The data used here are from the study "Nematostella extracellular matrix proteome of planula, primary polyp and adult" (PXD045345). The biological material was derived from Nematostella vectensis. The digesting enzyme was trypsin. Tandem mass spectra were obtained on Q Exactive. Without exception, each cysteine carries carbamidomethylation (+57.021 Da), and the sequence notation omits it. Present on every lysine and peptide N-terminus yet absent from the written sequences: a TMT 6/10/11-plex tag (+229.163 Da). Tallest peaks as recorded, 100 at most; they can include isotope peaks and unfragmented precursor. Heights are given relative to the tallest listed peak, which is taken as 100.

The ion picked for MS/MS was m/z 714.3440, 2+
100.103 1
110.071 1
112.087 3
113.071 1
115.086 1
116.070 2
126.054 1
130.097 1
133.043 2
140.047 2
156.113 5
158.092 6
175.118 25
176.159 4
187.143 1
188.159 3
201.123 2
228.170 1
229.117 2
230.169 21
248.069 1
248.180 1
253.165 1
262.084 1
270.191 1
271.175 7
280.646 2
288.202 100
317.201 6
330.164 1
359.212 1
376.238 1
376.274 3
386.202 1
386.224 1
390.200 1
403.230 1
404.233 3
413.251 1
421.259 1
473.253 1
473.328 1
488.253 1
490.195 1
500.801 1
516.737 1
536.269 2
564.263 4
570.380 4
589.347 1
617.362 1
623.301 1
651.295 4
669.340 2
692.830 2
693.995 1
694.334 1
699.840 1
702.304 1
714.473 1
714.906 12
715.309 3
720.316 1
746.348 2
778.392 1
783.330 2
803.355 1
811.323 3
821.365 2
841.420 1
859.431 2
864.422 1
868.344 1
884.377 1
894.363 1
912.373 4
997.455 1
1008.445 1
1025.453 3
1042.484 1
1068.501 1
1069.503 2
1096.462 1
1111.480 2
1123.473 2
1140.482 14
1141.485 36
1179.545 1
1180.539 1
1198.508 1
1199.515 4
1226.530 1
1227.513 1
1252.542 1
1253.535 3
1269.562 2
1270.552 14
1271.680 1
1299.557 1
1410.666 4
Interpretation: SSCSCTLDLR, low, 50%; SSCSCTIDLR, low, 50%
I/L variants: identical fragment masses.
Measured neutral mass: 1426.673 Da
Marked peaks, taking the likeliest candidate: 175.12 -> y1 | 288.20 -> y2 | 403.23 -> y3 | 617.36 -> y5 | 864.42 -> y7 | 1111.48 -> y9 | 317.20 -> b1 | 404.23 -> b2 | 564.26 -> b3 | 651.30 -> b4 | 811.32 -> b5 | 912.37 -> b6 | 1025.45 -> b7 | 1140.48 -> b8 | 158.09 -> y1-NH3 | 270.19 -> y2-H2O | 271.18 -> y2-NH3 | 386.20 -> y3-NH3 | 386.22 -> b2-H2O | 894.36 -> b6-H2O | 376.24 -> a2 | 536.27 -> a3 | 623.30 -> a4 | 783.33 -> a5 | 884.38 -> a6 | 997.46 -> a7 | 201.12 -> internal-LD-CO | 229.12 -> internal-LD | 248.07 -> internal-SC | 262.08 -> internal-CT | 330.16 -> internal-TLD | 490.20 -> internal-CTLD | 112.09 -> imm(R-NH3) | 133.04 -> imm(C(cam)) | 230.17 -> cleaved tag